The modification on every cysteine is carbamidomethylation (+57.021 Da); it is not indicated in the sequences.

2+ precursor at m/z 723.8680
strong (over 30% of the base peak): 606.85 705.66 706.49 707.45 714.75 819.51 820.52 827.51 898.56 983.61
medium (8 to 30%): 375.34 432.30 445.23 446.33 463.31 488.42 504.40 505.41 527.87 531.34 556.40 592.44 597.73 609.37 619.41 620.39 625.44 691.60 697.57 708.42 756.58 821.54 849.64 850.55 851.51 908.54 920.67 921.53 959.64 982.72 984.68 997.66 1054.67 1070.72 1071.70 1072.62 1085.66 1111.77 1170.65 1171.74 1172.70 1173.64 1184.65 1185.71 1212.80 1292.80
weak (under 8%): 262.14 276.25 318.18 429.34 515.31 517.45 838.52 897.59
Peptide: SFTGGVAAMHLGYK(+8) (0.99)
Molecular formula: C59[13C]6H99N15[15N]2O18S
Share of listed intensity explained: 39%
Backbone bonds with an ion: 11 of 13
Organism: Staphylococcus aureus
Measured neutral mass: 1445.721 Da
Fragment assignments: 375.34 is y3, 432.30 is b5-18, 488.42 is y4, 527.87 is y10(2+) or b11-18(2+), 531.34 is b6-18, 556.40 is y11(2+) or b12-18(2+), 592.44 is a7, 606.85 is y12(2+), 625.44 is y5, 714.75 is precursor-18(2+), 756.58 is y6, 827.51 is y7, 898.56 is y8, 959.64 is b10, 997.66 is y9, 1054.67 is y10, 1072.62 is b11, 1111.77 is y11, 1212.80 is y12, 1292.80 is b13

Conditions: In terms of species, the sample is from Staphylococcus aureus subsp. aureus str. Newman. Conditions of this sample: strain: Newman; material: cells; medium: chemically defined medium without methionine; treatment: methionine addition after methionine deprivation; dose: 10 mM methionine. Proteins were digested with trypsin. Fragment masses are of low resolution, good to about 0.5 m/z.